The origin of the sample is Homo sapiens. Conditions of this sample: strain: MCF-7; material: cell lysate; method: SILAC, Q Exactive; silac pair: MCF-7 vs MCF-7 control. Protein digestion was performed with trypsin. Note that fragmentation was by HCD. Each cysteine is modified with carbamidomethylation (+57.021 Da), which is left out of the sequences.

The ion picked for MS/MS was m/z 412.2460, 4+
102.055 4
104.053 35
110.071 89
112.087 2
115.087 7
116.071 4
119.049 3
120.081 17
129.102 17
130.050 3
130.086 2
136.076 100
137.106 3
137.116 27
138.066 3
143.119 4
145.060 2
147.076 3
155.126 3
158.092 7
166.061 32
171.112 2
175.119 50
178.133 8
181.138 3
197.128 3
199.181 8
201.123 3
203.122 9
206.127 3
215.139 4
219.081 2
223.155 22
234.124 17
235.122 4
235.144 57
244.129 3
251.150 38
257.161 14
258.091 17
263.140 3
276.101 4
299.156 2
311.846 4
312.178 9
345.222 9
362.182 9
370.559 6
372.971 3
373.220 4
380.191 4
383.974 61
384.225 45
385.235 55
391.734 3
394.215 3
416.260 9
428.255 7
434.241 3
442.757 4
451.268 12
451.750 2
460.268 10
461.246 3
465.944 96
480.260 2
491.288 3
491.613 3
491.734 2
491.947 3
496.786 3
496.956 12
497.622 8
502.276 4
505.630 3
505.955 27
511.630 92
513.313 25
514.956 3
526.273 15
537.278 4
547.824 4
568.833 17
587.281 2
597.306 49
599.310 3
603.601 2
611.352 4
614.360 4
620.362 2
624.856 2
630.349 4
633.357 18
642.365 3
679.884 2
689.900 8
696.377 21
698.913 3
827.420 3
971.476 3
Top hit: IHLELRNRTPAAVR, 98%
Mods: none; Elemental formula: C71H124N26O19; Calculated mass: 1644.9536 Da; Mass error: +0.8 ppm; Matched intensity: 51%; Cleavages seen: 9 of 13; Neutral mass: 1644.955 Da; Stretches of unproven order: L3-E4, L5-R6, N7-R8, A12-V13
Peak labels: 102.06 -> Imm-E; 110.07 -> Imm-H; 112.09 -> Imm-R-NH3; 143.12 -> internal AV-CO; 158.09 -> y1-NH3; 171.11 -> internal AV; 175.12 -> y1; 223.16 -> a2; 251.15 -> b2; 257.16 -> y5(2+); 345.22 -> y3; 362.18 -> internal HLE-H2O; 373.22 -> b6-NH3(2+); 380.19 -> internal HLE; 383.97 -> y13(4+); 384.23 -> y13(4+) isotope; 385.24 -> y10(3+); 416.26 -> y4; 434.24 -> y8-NH3(2+); 442.76 -> y8(2+); 465.94 -> y12(3+); 491.29 -> b13(3+); 511.63 -> y13(3+); 513.31 -> y5; 568.83 -> y10-NH3(2+); 614.36 -> y6; 633.36 -> y11-NH3(2+); 642.37 -> b11-H2O(2+); 689.90 -> y12-NH3(2+)